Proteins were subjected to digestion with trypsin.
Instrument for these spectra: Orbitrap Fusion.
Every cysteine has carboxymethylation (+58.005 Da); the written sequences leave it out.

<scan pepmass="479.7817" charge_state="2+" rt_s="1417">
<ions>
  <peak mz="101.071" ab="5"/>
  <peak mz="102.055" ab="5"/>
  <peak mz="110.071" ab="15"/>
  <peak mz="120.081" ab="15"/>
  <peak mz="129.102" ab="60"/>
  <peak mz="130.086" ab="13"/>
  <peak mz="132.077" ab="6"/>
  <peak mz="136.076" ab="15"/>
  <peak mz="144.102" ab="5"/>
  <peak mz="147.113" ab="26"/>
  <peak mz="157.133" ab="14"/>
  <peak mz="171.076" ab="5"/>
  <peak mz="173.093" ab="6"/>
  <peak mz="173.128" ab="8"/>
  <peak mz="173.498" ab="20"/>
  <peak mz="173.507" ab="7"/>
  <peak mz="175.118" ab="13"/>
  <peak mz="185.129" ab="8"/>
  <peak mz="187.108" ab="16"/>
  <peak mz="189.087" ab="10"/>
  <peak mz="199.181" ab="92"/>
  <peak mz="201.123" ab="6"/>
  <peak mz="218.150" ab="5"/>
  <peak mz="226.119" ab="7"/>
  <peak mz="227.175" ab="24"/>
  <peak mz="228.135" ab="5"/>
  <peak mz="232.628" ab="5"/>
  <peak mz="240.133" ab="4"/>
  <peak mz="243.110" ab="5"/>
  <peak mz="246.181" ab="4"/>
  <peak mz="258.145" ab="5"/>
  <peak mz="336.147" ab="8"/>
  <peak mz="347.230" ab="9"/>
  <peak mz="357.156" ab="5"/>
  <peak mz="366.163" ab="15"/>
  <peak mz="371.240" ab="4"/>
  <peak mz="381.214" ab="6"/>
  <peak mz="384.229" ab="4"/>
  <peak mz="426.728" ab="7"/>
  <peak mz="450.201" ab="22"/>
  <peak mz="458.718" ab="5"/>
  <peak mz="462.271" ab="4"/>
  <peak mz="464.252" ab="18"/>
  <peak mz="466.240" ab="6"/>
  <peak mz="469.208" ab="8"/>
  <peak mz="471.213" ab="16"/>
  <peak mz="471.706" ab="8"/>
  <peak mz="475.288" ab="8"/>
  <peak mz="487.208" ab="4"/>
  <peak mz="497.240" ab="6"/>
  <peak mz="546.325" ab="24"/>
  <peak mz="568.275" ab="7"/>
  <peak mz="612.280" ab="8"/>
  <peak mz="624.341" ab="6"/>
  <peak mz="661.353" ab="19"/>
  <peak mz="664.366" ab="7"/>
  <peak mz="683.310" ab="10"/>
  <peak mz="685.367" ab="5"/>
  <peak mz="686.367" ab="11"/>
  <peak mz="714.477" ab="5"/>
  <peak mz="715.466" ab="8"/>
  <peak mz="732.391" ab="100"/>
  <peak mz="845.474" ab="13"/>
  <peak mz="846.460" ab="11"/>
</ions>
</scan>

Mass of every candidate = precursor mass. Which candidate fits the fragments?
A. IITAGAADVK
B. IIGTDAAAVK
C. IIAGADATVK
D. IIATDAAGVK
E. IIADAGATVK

Final answer: E, IIADAGATVK. Matched b and y ion counts: 5 for A, 5 for B, 7 for C, 6 for D and 9 for E.

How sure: 0.99
Explained peaks: 732.39 y8, 199.18 a2, 129.10 y1-H2O, 147.11 y1, 227.18 b2, 546.33 y6, 661.35 y7, 845.47 y9, 130.09 y1-NH3, 347.23 y3, 475.29 y5, 246.18 y2